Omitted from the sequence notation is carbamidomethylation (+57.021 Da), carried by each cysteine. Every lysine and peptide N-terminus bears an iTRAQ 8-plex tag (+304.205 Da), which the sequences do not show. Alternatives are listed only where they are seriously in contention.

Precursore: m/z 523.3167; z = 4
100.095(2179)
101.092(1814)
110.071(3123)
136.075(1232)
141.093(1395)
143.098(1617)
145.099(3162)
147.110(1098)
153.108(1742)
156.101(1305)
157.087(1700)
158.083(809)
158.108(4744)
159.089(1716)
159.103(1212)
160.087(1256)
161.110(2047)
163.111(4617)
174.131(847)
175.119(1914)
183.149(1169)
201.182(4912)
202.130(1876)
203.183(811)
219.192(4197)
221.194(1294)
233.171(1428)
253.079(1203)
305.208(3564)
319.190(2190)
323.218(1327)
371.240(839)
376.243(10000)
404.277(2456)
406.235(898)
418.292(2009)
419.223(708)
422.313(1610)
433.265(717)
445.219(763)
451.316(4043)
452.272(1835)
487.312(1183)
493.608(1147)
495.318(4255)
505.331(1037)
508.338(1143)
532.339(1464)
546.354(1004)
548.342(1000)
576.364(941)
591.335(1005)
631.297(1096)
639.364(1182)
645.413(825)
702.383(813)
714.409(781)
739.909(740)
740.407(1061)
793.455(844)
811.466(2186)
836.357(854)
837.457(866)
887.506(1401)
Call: VTVDKQPTELPVR [90%]
Elemental formula: C79[13C]14H160N24[15N]2O27
Monoisotopic mass: 2089.2357 Da
Mass error: +1.0 ppm
Cleavages seen: 7 of 12
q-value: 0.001
Source protein: VWFD domain-containing protein (C7M84_007464, A0A3R7PQM9)
Protein positions: 437-449
Protein's organism: Penaeus vannamei
Observed mass: 2089.238 Da
Order not shown by the fragments: V3-K5, T8-L10, P11-V12
Identified fragments:
m/z 175.119: y1
m/z 371.240: y3
m/z 404.277: b1
m/z 406.235: y7^2
m/z 487.312: b2-18
m/z 505.331: b2
m/z 576.364: b5^2
m/z 714.409: y6
m/z 793.455: y11^2
m/z 811.466: y7

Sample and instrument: Biological source: Penaeus vannamei. Conditions of this sample: material: hepatopancreas; treatment: white spot syndrome virus infection; time: 12 h post infection. Enzyme used for proteolysis: trypsin. The mass spectrometer used for acquisition was Q Exactive HF.